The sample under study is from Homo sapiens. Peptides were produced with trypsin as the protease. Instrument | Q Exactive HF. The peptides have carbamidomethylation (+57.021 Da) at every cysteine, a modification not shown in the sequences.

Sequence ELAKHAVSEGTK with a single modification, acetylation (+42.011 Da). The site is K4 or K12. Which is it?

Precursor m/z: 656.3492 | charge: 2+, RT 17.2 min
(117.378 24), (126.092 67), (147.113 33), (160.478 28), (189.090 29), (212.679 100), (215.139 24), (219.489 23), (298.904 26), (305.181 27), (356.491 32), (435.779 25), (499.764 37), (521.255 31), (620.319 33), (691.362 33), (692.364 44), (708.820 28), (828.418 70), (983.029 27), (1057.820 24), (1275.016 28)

K4 carries the modification: ELAK(+42.01)HAVSEGTK. There is a fit between y(7) at 691.362, b(6) at 692.364 and y(8) at 828.418 and K4, and none between y(7) at 691.362, b(6) at 692.364 and y(8) at 828.418 and K12.

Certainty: 99%
Peak annotations: y(1) (147.113) | y(3) (305.181) | y(5) (521.255) | y(6) (620.319) | y(7) (691.362) | y(8) (828.418) | y(9)++ (499.764) | b(6) (692.364) | a(2) (215.139) | imm K(ac)-NH3 (126.092)